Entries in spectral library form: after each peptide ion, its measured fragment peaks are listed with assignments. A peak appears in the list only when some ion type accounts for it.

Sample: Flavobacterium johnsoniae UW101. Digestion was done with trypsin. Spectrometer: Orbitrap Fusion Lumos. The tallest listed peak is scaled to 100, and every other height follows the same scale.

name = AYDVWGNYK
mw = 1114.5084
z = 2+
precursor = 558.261
Peak m/z|Relative (%)|label
129.102|17.1|y1-H2O
130.086|6.2|y1-NH3
136.075|82.4|immonium Y
147.113|13.5|y1
159.092|9.5|immonium W
172.072|4.7|internal-GN
207.113|100.0|a2
235.108|28.4|b2
251.102|3.4|internal-YD-CO
279.098|20.1|internal-YD
286.156|4.2|internal-VW
310.176|11.4|y2
350.135|46.5|b3
358.151|9.9|internal-WGN
407.193|4.4|y3-NH3
424.220|9.7|y3
464.216|5.2|y4-NH3
481.241|33.7|y4
667.320|54.9|y5
766.388|23.1|y6
881.415|57.4|y7
1044.472|5.3|y8
Confidence in the match: 99%

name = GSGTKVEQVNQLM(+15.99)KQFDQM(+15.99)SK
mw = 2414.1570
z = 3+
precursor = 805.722
Peak m/z|Relative (%)|label
212.139|30.9|internal-TK-H2O
230.149|17.8|internal-TK
234.144|45.4|y2
243.108|26.4|internal-NQ
381.180|41.7|y3
394.200|16.1|b8^2
509.239|21.8|y4
512.282|31.1|b6-H2O
530.292|55.7|b6
564.784|44.2|b11^2
624.265|24.9|y5
659.333|35.8|b7
771.331|24.0|y6
784.391|100.0|precursor-CH4SO^3
787.392|77.9|b8
881.379|21.9|y7-H2O
882.365|22.8|y7-NH3
886.461|68.9|b9
899.390|45.9|y7
963.490|34.2|y8-CH4SO
983.468|26.2|b10-NH3
1000.505|33.6|b10
1027.486|25.6|y8
1110.521|60.0|y9-CH4SO
1174.521|25.4|y9
1223.611|29.0|y10-CH4SO
1241.644|23.4|b12
Confidence in the match: 99%